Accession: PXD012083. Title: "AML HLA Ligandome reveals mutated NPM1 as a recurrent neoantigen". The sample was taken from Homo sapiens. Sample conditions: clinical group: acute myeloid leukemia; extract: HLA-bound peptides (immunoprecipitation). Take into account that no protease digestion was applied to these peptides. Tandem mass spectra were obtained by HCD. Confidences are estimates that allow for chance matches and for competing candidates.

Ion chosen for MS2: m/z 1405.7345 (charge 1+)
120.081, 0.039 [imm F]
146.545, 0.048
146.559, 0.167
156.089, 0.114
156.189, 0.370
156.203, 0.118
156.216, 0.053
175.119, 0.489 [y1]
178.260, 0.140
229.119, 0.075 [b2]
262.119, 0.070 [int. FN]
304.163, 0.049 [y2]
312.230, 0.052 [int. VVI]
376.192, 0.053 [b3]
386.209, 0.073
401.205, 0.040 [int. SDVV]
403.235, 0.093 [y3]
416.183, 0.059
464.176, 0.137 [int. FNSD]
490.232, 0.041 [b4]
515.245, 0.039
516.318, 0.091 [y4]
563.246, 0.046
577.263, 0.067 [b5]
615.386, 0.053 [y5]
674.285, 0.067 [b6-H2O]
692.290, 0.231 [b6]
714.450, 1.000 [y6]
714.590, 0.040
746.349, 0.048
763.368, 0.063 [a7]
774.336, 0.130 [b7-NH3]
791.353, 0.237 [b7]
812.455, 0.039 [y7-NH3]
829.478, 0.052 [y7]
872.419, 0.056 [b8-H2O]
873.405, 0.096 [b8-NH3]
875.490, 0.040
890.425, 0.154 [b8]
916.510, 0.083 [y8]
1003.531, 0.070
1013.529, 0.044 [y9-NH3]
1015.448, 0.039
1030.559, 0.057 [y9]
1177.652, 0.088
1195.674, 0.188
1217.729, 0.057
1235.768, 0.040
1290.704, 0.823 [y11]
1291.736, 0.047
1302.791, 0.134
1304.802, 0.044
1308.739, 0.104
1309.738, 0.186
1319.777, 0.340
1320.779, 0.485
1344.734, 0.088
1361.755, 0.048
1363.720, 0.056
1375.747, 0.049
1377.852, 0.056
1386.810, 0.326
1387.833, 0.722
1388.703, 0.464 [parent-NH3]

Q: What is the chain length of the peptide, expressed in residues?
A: A total of 12 residues.

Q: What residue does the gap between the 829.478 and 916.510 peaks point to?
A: Difference 87.032, in line with serine (S) (residue mass 87.032).

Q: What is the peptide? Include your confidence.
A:
1. DIFNSDVVIVER, high, 99%

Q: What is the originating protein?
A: Chromatin assembly factor 1 subunit A (CHAF1A, Q13111), residues 531 to 542.

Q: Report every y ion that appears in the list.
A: y1, y2, y3, y4, y5, y6, y7, y8, y9 and y11.

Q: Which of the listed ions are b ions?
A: b2, b3, b4, b5, b6, b7 and b8.

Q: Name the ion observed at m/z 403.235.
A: The identity of the m/z 403.235 peak is y3: the last 3 residues (VER), charge 1+.